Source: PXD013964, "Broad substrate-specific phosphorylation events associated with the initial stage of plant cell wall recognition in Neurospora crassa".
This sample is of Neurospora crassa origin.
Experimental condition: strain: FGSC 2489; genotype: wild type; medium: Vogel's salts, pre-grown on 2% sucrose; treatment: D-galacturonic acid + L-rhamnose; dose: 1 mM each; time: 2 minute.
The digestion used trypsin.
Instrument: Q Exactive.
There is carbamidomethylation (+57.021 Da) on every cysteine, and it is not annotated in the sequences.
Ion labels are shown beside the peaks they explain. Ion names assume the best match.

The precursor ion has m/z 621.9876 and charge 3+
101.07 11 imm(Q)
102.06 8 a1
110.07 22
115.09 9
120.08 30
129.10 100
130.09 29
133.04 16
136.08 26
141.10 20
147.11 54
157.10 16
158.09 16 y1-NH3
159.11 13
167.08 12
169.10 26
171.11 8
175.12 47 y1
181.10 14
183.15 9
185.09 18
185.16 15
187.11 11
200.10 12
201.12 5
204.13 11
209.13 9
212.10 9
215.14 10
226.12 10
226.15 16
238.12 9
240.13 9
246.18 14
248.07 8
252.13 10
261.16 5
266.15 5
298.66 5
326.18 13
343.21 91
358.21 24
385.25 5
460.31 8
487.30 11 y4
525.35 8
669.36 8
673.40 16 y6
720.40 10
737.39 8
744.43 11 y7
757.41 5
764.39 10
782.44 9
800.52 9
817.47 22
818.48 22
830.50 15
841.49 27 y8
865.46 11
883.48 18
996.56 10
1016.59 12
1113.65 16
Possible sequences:
#1 EGPGSAPAAPSTPASVIAQR	good
PTMs: none
Molecular formula: C79H130N24O28
Matched intensity: 14%
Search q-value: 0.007
Protein match: Fimbrin (fim, Q7RVP7)
Position in protein: 85-104
Observed mass: 1862.941 Da
Order taken from the database: E1-T12, S15-V16, I17-Q19